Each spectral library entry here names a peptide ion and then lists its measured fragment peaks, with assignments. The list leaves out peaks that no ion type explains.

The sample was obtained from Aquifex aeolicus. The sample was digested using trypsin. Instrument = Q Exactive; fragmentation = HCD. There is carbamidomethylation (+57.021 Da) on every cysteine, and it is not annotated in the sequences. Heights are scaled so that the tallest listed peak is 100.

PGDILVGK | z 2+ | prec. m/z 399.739
155.081 16 b2
186.124 25 y2-H2O
204.134 96 y2
270.108 66 b3
286.140 35 int GDI
303.203 52 y3
342.203 12 y7-H2O++
355.198 30 a4
383.195 40 b4
416.290 19 y4
496.281 34 b5
529.374 19 y5
644.404 13 y6
701.417 100 y7
Confidence: almost certain, 99%

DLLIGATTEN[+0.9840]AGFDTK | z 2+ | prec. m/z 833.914
171.113 14 int IG
201.124 58 a2
229.118 100 b2
342.202 88 b3
567.280 17 y5
638.314 21 y6
753.341 18 y7
882.381 14 y8
983.434 32 y9
1084.483 33 y10
1155.525 36 y11
1212.539 96 y12
1325.628 24 y13
Confidence: almost certain, 99%